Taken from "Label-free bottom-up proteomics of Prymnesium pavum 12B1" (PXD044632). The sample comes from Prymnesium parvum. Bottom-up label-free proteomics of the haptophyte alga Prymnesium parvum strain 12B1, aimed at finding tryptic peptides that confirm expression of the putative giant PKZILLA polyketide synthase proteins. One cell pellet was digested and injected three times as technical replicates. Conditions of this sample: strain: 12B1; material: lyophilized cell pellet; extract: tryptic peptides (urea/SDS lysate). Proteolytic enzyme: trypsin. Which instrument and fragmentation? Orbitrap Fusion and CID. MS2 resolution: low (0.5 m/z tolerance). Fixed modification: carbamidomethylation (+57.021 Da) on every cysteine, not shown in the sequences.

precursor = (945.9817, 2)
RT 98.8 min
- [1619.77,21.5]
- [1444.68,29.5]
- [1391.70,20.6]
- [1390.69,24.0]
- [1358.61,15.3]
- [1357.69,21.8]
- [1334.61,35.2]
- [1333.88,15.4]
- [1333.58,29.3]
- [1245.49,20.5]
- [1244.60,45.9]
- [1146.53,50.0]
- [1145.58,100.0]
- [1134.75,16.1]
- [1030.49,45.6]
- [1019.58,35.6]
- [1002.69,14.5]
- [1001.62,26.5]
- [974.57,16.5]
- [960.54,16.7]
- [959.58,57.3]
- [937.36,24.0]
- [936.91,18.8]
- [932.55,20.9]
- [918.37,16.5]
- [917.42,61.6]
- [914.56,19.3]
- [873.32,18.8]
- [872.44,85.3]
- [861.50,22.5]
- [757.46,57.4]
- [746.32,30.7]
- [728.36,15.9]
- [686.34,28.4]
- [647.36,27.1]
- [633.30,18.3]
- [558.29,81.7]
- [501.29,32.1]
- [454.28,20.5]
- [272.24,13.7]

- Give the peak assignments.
  y10	1145.58
y5	558.29
y8	917.42
y7	757.46
y10 isotope	1146.53
y11	1244.60
y9	1030.49
y4	501.29
b7	746.32
y13	1444.68
b12	1333.58
y6	686.34
b6	647.36
b13	1390.69
b8	861.50
y12	1357.69
b13 isotope	1391.70
y11 isotope	1245.49
precursor-H2O++	936.91
b9	974.57
y8 isotope	918.37
b7-H2O	728.36
y12 isotope	1358.61

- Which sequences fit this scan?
  ILGYSLVDLCAQGPQEK
Est. probability: 99%

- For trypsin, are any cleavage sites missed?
  No missed cleavages.

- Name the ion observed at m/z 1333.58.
  For m/z 1333.58, the assignment is b12: the first 12 residues (ILGYSLVDLCAQ), charge 1+.

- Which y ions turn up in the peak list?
  y4, y5, y6, y7, y8, y9, y10, y11, y12 and y13.